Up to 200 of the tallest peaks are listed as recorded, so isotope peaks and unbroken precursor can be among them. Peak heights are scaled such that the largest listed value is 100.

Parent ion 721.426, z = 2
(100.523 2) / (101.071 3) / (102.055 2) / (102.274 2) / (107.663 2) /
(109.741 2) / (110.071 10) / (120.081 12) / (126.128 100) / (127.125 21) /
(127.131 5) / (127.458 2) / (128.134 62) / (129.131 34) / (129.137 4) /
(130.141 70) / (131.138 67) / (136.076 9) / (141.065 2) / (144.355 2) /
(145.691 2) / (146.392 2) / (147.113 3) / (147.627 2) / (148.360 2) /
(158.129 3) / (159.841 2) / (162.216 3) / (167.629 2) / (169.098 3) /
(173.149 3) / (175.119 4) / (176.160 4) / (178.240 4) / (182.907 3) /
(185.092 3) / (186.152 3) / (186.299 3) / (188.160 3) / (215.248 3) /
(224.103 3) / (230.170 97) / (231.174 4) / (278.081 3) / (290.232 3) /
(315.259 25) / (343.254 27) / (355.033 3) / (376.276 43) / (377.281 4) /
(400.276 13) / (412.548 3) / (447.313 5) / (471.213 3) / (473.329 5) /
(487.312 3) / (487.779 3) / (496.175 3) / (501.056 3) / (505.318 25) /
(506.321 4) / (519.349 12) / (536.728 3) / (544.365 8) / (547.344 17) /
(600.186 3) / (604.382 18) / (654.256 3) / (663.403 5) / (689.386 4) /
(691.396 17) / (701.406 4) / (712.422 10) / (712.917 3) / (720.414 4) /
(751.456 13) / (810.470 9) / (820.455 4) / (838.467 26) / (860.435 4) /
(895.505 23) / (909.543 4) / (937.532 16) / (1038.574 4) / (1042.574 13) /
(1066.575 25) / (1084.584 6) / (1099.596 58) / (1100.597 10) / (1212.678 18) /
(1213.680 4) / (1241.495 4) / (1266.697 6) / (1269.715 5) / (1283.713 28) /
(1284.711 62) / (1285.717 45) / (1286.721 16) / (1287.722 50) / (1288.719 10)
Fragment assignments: [(376.276, "y1 +K[TMT6plex]"), (505.318, "y2 +E"), (604.382, "y3 +V"), (751.456, "y4 +F"), (895.505, "y6 +GS"), (1042.574, "y7 +F"), (1099.596, "y8 +G"), (343.254, "b1 +[TMT6plex]-I"), (400.276, "b2 +G"), (547.344, "b3 +F"), (691.396, "b5 +GS"), (838.467, "b6 +F"), (937.532, "b7 +V"), (1066.575, "b8 +E"), (487.312, "y2-H2O"), (820.455, "b6-H2O"), (315.259, "a1"), (519.349, "a3"), (663.403, "a5"), (810.470, "a6"), (909.543, "a7"), (1038.574, "a8"), (712.422, "p-H2O^2+"), (102.055, "immonium E"), (120.081, "immonium F"), (230.170, "whole tag"), (126.128, "reporter"), (127.125, "reporter"), (127.131, "reporter"), (128.134, "reporter"), (129.131, "reporter"), (129.137, "reporter"), (130.141, "reporter"), (131.138, "reporter"), (231.174, "whole tag isotope"), (377.281, "y1 isotope"), (506.321, "y2 isotope"), (1100.597, "y8 isotope")]
Putative IDs:
#1 [TMT6plex]-IGFGSFVEK[TMT6plex] (prob. 98%)
Modified residues: a TMT 6/10/11-plex tag on the N-terminus and a TMT 6/10/11-plex tag on K9; Chemical formula: C63[13C]8H110N12[15N]2O17; Theoretical neutral mass: 1440.8382 Da; Backbone bonds with an ion: 7 of 8; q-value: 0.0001; Measured neutral mass: 1440.837 Da; Order not fixed by the main ion series: G4-S5

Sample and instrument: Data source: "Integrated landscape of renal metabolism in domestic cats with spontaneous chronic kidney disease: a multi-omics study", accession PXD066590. Species: Felis catus. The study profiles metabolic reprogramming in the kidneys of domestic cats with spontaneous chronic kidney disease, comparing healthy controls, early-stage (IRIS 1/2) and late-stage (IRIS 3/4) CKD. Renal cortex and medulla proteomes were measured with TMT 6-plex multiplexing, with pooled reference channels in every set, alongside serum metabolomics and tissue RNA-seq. Tissue bead-beaten in RIPA, spiked with beta-lactoglobulin, reduced, alkylated, acetone precipitated, trypsin/Lys-C digested, TMT 6-plex labelled, pooled, RP and SCX cleaned; nanoLC-MS/MS on Orbitrap Fusion Lumos, three injections per TMT set. Sample details: material: kidney medulla. Digestion was done with trypsin. The mass spectrometer used for acquisition was Orbitrap Fusion Lumos.